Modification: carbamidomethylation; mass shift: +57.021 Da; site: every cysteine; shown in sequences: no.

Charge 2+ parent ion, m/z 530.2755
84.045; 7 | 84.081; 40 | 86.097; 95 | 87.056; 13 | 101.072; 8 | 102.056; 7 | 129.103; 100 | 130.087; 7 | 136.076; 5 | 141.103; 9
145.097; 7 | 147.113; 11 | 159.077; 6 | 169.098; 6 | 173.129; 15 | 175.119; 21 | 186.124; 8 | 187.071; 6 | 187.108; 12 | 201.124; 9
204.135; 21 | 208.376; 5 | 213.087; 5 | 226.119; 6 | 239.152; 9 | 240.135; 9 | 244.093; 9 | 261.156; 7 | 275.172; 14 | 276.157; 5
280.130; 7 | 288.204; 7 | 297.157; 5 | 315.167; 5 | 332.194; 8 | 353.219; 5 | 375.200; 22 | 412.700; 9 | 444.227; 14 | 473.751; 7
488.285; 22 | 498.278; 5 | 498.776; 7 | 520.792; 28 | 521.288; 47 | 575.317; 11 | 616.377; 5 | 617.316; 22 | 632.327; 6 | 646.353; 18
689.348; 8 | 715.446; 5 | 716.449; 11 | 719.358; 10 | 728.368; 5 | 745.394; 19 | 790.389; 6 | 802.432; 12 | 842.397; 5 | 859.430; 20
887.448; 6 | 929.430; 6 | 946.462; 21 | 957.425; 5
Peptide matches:
1) LSNQEIAER (0.99)
Modified residues: none; Elemental formula: C43H74N14O17; Calculated monoisotopic mass: 1058.5356 Da; Error: +0.8 ppm; Intensity explained: 35%; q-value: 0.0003; Precursor neutral mass: 1058.536 Da
What each peak is:
86.097 immonium L/I
488.285 y4
375.200 y3
946.462 y8
175.119 y1
859.430 y7
745.394 y6
173.129 a2
87.056 immonium N
201.124 b2
101.072 immonium Q
84.045 immonium E-H2O
102.056 immonium E
929.430 y8-NH3
297.157 b3-H2O
728.368 y6-NH3
842.397 y7-NH3
315.167 b3

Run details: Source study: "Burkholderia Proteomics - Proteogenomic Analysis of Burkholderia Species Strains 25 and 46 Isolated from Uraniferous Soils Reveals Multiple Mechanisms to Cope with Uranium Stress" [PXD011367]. The sample originates from Burkholderia sp. H5.7(2011). Conditions of this sample: strain: SRS-46; genome: SAMN08567954; material: cells; treatment: uranyl nitrate; dose: 1000 µM uranium; time: 1 day; medium: 4 M medium with 0.04% yeast extract. Enzyme used for proteolysis: trypsin. These spectra were measured on Q Exactive.